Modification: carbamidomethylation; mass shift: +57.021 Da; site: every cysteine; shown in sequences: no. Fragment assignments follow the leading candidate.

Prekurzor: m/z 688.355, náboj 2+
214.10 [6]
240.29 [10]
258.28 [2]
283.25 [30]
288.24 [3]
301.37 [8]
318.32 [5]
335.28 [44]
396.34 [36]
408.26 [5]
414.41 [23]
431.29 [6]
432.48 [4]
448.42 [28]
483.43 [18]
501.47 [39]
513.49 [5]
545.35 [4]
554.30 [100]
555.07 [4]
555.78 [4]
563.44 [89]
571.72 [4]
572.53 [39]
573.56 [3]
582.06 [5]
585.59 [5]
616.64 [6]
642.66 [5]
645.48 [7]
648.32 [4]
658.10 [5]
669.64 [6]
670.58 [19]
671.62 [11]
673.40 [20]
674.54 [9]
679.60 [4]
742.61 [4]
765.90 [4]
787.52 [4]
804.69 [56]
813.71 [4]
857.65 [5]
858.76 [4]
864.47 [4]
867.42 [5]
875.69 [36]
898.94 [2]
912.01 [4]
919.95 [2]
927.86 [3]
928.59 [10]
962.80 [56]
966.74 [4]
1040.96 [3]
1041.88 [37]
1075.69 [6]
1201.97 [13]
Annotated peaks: y2 at 335.28; y3 at 448.42; y4 at 563.44; y6 at 804.69; y7 at 875.69; y8 at 962.80; y9 at 1075.69; y10^2+ at 582.06; b3 at 301.37; b4 at 414.41; b5 at 501.47; b6 at 572.53; b8 at 813.71; b9 at 928.59; b10 at 1041.88; b11 at 1201.97; y2-17 at 318.32; y4-18 at 545.35; y5-18 at 673.40; y6-17 at 787.52; y7-18 at 857.65; b3-18 at 283.25; b4-18 at 396.34; b5-18 at 483.43; precursor-18^2+ at 679.60; b6 M+1 at 573.56; y5-18 M+1 at 674.54
Best hit: [Carbamyl]-GLSLSALQDLCR
Confidence: 90%
Alternative assignments: none in contention
Modifications: carbamylation on the N-terminus
Calculated monoisotopic mass: 1374.6925 Da
Cleavages seen: 9 of 11
Residues the ladder does not order: G1-L2, L7-Q8

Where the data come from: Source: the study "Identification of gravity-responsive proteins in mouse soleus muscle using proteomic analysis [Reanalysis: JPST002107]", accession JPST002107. Sample source (organism): Mus musculus. Digestion was done with trypsin. Instrument = LTQ Orbitrap Elite; fragmentation = CID. Fragment masses are of low resolution, good to about 0.5 m/z.